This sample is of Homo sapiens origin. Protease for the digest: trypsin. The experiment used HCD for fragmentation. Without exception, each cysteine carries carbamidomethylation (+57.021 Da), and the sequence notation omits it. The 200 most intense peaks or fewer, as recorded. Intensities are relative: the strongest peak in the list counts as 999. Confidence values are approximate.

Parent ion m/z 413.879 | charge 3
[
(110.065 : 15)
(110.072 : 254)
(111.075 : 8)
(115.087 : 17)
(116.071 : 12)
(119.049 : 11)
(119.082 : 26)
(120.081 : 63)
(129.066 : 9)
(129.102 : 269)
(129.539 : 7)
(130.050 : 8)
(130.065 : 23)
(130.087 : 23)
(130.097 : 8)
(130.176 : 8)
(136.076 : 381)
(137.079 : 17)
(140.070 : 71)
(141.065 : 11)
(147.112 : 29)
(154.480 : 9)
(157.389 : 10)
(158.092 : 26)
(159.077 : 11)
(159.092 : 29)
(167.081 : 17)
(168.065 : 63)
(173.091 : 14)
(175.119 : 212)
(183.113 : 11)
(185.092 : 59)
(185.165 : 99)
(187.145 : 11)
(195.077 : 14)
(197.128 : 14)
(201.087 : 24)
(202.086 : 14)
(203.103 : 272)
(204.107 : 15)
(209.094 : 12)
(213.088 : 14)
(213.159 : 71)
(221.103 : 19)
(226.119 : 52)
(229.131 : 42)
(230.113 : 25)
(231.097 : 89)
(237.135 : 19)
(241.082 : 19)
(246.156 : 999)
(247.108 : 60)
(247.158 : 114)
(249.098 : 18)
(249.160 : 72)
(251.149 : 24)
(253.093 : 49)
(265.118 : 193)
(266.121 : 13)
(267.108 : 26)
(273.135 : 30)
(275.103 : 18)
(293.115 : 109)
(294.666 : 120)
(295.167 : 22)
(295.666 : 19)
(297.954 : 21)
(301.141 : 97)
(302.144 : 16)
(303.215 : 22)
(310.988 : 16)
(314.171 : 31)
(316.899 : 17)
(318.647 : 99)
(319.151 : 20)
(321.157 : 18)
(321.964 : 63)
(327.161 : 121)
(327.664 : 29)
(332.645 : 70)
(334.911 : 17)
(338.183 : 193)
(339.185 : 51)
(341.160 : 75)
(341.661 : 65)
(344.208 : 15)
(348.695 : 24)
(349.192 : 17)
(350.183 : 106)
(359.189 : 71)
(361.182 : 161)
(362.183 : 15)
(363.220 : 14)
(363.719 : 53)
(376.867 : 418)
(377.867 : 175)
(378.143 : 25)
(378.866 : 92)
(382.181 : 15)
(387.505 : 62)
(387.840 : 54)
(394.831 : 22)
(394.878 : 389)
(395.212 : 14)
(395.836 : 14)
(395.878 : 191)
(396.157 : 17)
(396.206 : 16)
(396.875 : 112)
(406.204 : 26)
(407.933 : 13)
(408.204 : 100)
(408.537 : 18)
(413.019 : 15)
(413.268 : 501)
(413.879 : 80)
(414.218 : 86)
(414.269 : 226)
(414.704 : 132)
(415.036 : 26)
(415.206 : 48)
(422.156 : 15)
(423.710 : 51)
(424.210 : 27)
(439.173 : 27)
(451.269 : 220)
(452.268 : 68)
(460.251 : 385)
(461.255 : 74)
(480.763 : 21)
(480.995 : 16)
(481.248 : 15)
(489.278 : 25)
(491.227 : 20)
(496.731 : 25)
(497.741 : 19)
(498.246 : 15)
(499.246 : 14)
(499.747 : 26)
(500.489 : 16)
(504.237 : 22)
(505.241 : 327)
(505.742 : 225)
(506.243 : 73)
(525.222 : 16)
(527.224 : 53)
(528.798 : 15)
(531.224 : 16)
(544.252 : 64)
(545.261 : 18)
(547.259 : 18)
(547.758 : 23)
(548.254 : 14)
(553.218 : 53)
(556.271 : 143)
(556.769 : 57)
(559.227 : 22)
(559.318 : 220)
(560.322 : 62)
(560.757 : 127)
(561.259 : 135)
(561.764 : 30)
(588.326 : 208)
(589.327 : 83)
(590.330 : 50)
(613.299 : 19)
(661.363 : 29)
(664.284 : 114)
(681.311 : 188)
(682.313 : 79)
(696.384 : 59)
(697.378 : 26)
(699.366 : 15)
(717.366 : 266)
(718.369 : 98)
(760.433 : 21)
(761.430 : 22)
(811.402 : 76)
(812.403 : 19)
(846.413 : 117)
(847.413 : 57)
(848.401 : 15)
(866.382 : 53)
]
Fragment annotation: y(1) (175.119), y(2) (246.156), y(3) (361.182), y(4) (460.251), y(5) (559.318), y(6) (696.384), y(6)^2 (348.695), y(7) (811.402), y(7)^2 (406.204), y(9)^2 (556.271), b(4) (544.252), b(5) (681.311), b(5)^2 (341.160), b(8)^2 (497.741), y(1)-NH3 (158.092), y(2)-NH3 (229.131), y(9)-H2O^2 (547.259), y(9)-NH3^2 (547.758), b(2)-NH3 (226.119), b(4)-NH3 (527.224), b(5)-NH3 (664.284), b(5)-NH3^2 (332.645), b(6)-NH3^2 (382.181), precursor-NH3^3 (408.204), precursor^3 (413.879), internal-VVD (314.171), internal-WN(+0.98)H (439.173), internal-NWN(+0.98)H (553.218), immonium H (110.072), immonium W (159.092), immonium H isotope (111.075), y(2) isotope (247.158), b(5)^2 isotope (341.661), y(3) isotope (362.183), precursor-NH3^3 isotope (408.537), y(4) isotope (461.255), b(8)^2 isotope (498.246), y(9)^2 isotope (556.769), y(5) isotope (560.322), b(5) isotope (682.313), y(7) isotope (812.403)
Possible peptides: {"KNWN(+0.98)HVVDAR": 0.95, "KN(+0.98)WNHVVDAR": 0.05}
Positional isomers that this scan does not fully resolve.
Mods: deamidation on N4
Share of listed intensity explained: 31%
Bond coverage: 8 of 9
Protein: SIN3-HDAC complex-associated factor (SINHCAF, Q9NP50)
Taxon: Homo sapiens
Residues whose order the peaks leave open: N2-W3